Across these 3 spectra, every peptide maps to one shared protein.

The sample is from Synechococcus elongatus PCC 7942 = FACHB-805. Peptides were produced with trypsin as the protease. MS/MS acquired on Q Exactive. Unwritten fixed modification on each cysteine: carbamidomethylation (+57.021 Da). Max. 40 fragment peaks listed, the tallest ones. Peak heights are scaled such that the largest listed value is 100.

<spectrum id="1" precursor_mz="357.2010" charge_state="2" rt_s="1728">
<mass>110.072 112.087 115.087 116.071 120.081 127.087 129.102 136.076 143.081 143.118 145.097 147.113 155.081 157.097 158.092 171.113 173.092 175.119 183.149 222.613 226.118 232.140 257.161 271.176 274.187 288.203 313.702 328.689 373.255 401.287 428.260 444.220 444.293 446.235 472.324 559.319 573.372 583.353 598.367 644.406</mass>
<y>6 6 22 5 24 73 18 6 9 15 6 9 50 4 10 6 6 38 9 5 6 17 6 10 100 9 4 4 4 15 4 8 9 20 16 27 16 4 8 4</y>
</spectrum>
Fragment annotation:
y1 175.119
y2 274.187
y4 446.235
y5 559.319
y6++ 328.689
b2 155.081
y1-NH3 158.092
y2-NH3 257.161
a2 127.087
int LG-CO 143.118
int LG 171.113
imm R-NH3 112.087
Peptide matches:
1) GPLGDVR (prob. 98%)

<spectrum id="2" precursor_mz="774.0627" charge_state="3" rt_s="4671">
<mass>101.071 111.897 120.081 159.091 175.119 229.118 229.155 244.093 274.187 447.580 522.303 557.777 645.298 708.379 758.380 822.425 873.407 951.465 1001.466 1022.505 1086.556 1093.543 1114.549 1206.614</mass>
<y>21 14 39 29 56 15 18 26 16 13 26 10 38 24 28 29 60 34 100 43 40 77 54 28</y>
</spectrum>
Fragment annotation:
y1 175.119
y2 274.187
y4 522.303
y5 708.379
y6 822.425
y7 951.465
y8 1022.505
y9 1093.543
y10 1206.614
b5 645.298
b6 758.380
b7 873.407
b8 1001.466
b9 1114.549
b9++ 557.777
a9 1086.556
int LD 229.118
int DQ 244.093
imm Q 101.071
imm F 120.081
imm W 159.091
Peptide matches:
1) DRFPELDQLIAAENWTFVR (prob. 99%)

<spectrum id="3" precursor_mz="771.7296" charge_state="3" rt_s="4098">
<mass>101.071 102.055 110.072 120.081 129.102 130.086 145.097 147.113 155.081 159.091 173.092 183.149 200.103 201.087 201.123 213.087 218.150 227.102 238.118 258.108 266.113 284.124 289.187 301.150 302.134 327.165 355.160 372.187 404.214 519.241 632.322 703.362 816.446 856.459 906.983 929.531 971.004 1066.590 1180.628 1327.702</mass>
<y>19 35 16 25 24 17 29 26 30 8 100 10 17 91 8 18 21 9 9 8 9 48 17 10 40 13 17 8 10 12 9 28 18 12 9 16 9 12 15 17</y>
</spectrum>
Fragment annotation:
y1 147.113
y2 218.150
y3 289.187
y3++ 145.097
y4 404.214
y5 519.241
y6 632.322
y7 703.362
y8 816.446
y9 929.531
y10 1066.590
y11 1180.628
y12 1327.702
y18++ 971.004
b2 201.087
b3 302.134
y1-H2O 129.102
y1-NH3 130.086
y2-NH3 201.123
b3-H2O 284.124
b4-H2O 355.160
a2 173.092
int AQ 200.103
int DAA 258.108
int TAQ 301.150
int TAQA 372.187
imm Q 101.071
imm E 102.055
imm H 110.072
imm F 120.081
Peptide matches:
1) AETAETAQALFNHLIALDDAAK (prob. 99%)

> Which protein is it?
Photosystem II protein PsbQ (Synpcc7942_1678, Q31ML1).

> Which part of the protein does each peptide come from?
DRFPELDQLIAAENWTFVR (85-103), GPLGDVR (108-114), AETAETAQALFNHLIALDDAAK (131-152).

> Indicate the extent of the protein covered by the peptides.
48 of the 180 residues, or 27%.